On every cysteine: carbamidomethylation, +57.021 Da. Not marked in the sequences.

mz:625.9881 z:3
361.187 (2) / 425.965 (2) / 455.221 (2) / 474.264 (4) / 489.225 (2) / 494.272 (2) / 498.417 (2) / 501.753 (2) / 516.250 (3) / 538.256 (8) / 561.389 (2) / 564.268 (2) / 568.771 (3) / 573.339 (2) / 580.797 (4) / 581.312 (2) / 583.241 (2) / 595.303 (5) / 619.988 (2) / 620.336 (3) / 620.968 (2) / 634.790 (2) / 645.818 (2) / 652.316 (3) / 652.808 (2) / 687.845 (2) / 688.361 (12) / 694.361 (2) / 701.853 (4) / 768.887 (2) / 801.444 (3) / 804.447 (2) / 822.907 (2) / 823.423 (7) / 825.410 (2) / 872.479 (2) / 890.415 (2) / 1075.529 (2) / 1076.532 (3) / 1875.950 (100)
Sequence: LDLM(ox)DKGTNALDVLEGR [0.99]
Molecular formula: C78H134N22O29S
Theoretical neutral mass: 1874.9408 Da
Cleavages seen: 9 of 16
Residues the ladder does not order: L1-M4, D5-T8, G16-R17
Annotation:
  361.187 y3
  474.264 y4
  573.339 y5
  688.361 y6
  801.444 y7
  872.479 y8
  694.361 y13++
  890.415 b8
  1075.529 b10
  538.256 b10++
  652.316 b12++
  701.853 b13++
  822.907 b15++
  619.988 precursor-H2O+++
  1875.950 precursor
  1076.532 b10 isotope

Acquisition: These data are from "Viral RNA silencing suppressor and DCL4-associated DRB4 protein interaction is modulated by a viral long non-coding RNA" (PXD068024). Material from Nicotiana benthamiana was analysed. The sample: material: leaf; treatment: TurboID-EYFP-p14 (bait); extract: streptavidin enrichment of biotinylated proteins; dose: 200 µM biotin; time: 40 h post-infiltration plus 6 h biotin; method: timsTOF Pro 2, DDA. For digestion, trypsin was used.